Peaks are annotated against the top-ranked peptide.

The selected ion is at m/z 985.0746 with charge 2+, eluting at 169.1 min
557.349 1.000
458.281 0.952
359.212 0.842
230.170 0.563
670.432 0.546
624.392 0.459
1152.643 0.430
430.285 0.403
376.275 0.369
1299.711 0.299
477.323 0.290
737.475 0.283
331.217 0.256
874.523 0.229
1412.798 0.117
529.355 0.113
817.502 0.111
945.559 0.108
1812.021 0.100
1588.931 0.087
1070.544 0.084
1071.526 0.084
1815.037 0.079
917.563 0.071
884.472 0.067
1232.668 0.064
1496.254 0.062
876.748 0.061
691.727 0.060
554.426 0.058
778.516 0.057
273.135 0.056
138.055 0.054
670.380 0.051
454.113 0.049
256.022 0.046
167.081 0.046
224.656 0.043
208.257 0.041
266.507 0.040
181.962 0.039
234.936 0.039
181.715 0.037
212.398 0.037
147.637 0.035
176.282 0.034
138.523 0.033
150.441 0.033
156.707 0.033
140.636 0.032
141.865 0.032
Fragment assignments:
376.275  y1 +K(tmt)
477.323  y2 +T
624.392  y3 +F
737.475  y4 +L
1152.643  y9
1299.711  y10 +F
1412.798  y11 +I
359.212  b1 +(tmt)-E
458.281  b2 +V
557.349  b3 +V
670.432  b4 +I
817.502  b5 +F
874.523  b6 +G
945.559  b7 +A
1232.668  b10 +ASE
331.217  a1
430.285  a2
529.355  a3
917.563  a7
230.170  tag ion
Hits:
* (tmt)-EVVIFGAASELFTK(tmt) (confidence 0.99)
Monoisotopic mass: 1968.1338 Da | Organism: Homo sapiens | Neutral mass: 1968.135 Da

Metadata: The sample material stems from Homo sapiens. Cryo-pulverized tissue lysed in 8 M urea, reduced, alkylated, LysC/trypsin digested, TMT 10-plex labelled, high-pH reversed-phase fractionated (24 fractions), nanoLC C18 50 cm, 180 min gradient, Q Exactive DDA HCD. Protease: trypsin. MS/MS on Q Exactive, fragmentation by HCD.